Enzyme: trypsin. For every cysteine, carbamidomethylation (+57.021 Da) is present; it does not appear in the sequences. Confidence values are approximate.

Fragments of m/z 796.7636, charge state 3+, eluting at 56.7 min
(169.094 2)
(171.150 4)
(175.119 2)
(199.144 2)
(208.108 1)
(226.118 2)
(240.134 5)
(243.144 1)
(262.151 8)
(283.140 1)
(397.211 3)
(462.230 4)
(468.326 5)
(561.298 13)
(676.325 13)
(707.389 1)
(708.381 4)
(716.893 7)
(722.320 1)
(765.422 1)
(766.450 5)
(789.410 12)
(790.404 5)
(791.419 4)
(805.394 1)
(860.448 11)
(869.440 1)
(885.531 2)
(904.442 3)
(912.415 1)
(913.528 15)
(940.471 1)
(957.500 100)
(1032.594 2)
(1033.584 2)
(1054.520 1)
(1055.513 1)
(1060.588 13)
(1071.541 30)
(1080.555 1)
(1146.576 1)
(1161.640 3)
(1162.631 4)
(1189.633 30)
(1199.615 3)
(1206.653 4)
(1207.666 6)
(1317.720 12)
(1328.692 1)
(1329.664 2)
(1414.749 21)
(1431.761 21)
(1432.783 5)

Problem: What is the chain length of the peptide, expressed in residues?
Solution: It has 21 residues.

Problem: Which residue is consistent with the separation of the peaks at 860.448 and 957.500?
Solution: Observed 97.052, residue mass 97.053, matched to proline (P).

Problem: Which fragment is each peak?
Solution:
171.150: a2
175.119: y1
199.144: b2
243.144: internal-KN
262.151: y2
283.140: internal-NPA
397.211: internal-PALD
462.230: y4
468.326: b4
561.298: y5
676.325: y6
707.389: b12-H2O^2+
766.450: b7
789.410: y7
791.419: b14-H2O^2+
860.448: y8
885.531: a8
913.528: b8
940.471: y9-NH3
957.500: y9
1032.594: a9
1054.520: y10-NH3
1060.588: b9
1071.541: y10
1161.640: a10
1189.633: b10
1317.720: b11
1328.692: y12
1414.749: b12-NH3
1431.761: b12

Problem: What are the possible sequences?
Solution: VVLRPSNFFEKNPALDVAESR
Confidence: secure

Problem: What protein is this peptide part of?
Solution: Amine oxidase (SMACR_08598, A0A8S8ZVK4), residues 692 to 712.

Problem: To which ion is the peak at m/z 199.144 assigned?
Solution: You are looking at b2 at m/z 199.144, which corresponds to the first 2 residues (VV), charge 1+.

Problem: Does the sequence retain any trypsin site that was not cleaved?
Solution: 1, namely after K11.

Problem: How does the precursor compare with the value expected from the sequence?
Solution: Computed m/z 796.7605, giving +3.9 ppm error.